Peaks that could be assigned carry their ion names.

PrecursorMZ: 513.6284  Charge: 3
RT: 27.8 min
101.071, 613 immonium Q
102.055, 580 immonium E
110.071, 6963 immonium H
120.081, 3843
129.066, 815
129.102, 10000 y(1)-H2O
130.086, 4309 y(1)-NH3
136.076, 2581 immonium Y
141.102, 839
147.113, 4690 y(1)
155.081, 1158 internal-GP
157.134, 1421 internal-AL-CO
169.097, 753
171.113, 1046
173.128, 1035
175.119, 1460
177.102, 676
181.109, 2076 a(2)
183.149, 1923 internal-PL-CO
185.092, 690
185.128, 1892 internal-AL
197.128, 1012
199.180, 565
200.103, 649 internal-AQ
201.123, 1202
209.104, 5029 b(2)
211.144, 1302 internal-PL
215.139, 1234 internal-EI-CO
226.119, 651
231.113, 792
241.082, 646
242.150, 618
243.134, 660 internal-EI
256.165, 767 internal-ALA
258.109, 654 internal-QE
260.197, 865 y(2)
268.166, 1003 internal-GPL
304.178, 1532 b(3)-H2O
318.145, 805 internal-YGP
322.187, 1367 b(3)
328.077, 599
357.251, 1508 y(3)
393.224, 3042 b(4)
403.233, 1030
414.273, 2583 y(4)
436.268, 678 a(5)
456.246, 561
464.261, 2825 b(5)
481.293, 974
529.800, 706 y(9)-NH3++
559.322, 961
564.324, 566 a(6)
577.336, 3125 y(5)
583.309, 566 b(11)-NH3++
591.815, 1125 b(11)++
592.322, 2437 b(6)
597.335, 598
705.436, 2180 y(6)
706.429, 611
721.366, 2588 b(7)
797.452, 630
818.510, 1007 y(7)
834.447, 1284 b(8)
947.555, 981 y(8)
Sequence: HALAAQEIKYGPLK
P(correct): 0.99
Modified residues: none
Calculated monoisotopic mass: 1537.8617 Da
Cleavages seen: 12 of 13
Observed mass: 1537.863 Da

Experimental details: The sample: run type: standard. MS2 fragmentation method: HCD. The peptides are synthetic standards.